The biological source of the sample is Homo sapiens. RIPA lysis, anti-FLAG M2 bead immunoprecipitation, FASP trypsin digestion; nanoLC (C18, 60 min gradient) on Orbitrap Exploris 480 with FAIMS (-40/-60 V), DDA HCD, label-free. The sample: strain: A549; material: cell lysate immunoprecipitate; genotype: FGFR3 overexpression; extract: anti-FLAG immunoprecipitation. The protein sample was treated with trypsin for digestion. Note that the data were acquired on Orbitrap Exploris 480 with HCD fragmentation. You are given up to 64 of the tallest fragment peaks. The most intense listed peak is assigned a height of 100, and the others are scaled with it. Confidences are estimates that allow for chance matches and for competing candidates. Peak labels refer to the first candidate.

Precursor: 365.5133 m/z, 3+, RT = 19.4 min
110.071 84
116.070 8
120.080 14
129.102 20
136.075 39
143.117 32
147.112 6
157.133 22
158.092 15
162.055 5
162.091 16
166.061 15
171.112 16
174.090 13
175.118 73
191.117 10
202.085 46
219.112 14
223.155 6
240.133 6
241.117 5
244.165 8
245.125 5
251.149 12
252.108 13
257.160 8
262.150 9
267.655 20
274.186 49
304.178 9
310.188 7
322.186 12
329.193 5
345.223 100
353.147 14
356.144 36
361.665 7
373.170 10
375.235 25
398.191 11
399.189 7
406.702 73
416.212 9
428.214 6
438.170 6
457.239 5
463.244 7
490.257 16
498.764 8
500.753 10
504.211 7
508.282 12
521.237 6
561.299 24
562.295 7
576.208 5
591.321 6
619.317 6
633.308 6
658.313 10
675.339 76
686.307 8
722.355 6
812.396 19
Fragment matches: 345.22 (y3); 175.12 (y1); 274.19 (y2); 136.08 (immonium Y); 356.14 (b3-NH3); 158.09 (y1-NH3); 508.28 (y4); 373.17 (b3); 257.16 (y2-NH3); 504.21 (b4); 722.36 (y6); 591.32 (y5); 240.13 (b2-H2O); 241.12 (b2-NH3)
Possible peptides: {"KEDMT[Dehydrated]YAVR": "90%"}
Mass error: -4.2 ppm; Explained intensity: 32%; Backbone bonds with an ion: 6 of 8; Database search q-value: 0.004; Species: Homo sapiens; Order taken from the database: K1-D3